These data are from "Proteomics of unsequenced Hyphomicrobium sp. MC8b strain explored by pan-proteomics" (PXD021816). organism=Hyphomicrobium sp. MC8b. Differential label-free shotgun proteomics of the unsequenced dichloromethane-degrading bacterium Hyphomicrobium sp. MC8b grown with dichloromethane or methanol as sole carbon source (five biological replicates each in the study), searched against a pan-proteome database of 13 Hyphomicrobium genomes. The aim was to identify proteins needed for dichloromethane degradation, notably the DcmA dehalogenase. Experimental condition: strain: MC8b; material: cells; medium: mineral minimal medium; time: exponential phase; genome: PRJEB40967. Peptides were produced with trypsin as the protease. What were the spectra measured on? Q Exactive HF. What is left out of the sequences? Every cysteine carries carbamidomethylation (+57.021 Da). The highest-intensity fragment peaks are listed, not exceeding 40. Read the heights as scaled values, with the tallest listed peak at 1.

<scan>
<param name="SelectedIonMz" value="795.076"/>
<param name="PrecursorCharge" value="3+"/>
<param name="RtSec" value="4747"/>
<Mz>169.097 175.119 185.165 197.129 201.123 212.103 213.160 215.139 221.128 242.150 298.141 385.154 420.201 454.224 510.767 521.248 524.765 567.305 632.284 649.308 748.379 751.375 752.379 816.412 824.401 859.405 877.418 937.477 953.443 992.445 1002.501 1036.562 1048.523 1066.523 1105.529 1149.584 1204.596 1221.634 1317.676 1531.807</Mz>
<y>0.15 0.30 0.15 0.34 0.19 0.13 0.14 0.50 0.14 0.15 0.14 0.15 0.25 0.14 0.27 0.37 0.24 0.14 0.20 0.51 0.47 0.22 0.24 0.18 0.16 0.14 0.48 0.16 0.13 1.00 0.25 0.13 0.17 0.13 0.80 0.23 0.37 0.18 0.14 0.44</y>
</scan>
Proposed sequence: ELCDKHGLLLVLDEVQTGMGR, probability 99%
Theoretical neutral mass: 2382.2036 Da
Matched intensity: 65%
Observed mass: 2382.206 Da
Explained peaks:
y(9)	992.445
y(10)	1105.529
y(6)	649.308
a(2)	215.139
y(8)	877.418
y(7)	748.379
y(5)	521.248
y(11)	1204.596
y(1)	175.119
b(18)-NH3^2+	1002.501
y(4)	420.201
b(9)-H2O^2+	524.765
y(6)-NH3	632.284
b(9)-H2O	1048.523
LV-CO internal	185.165
b(3)-H2O	385.154
y(8)-H2O	859.405
y(12)	1317.676
LV internal	213.160
b(8)	953.443
b(9)	1066.523